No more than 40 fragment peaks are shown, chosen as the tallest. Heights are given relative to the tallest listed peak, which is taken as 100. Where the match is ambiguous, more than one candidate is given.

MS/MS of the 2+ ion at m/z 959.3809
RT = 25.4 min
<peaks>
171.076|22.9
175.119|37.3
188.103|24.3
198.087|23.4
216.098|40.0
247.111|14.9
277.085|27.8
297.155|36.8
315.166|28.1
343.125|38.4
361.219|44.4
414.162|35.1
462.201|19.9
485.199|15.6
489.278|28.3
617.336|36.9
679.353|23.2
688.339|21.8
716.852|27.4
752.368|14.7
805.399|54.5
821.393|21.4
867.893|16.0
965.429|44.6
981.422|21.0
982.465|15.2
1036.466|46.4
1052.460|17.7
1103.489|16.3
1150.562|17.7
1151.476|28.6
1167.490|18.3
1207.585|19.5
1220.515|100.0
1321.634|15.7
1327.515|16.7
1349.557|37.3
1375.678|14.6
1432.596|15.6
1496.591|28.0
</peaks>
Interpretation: NTVM(ox)EC(cam)DAC(cam)GM(ox)QQSVR (99%)
Modifications: oxidation on M4, carbamidomethylation on C6, carbamidomethylation on C9 and oxidation on M11
Formula: C71H120N24O30S4
Monoisotopic mass: 1916.7485 Da
Mass error: -0.7 ppm
Matched intensity: 38%
Backbone bonds with an ion: 12 of 15
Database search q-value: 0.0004
Stretches of unproven order: N1-T2, G10-M11, S14-V15
Fragment assignments:
y1	175.12
a2	188.10
b2-H2O	198.09
b2	216.10
b3-H2O	297.16
b3	315.17
y3	361.22
b4	462.20
y4	489.28
y5	617.34
y7	821.39
y8	981.42
y9	1052.46
y10-CH4SO	1103.49
y10	1167.49
y11	1327.52

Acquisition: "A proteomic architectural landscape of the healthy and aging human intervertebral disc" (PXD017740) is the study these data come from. The analysed material came from Homo sapiens. Spatial proteomics of human lumbar intervertebral discs from a young and an aged cadaver, sampling 11 locations (outer and inner annulus fibrosus, nucleus pulposus and transition zone) across three disc levels to build a reference proteome and describe age-related changes. Sample conditions: material: intervertebral disc; extract: 4M guanidine hydrochloride extract, tryptic peptides; fraction: high pH reversed-phase fraction 2. Cleavage enzyme: trypsin. These are HCD spectra acquired on Orbitrap Fusion Lumos.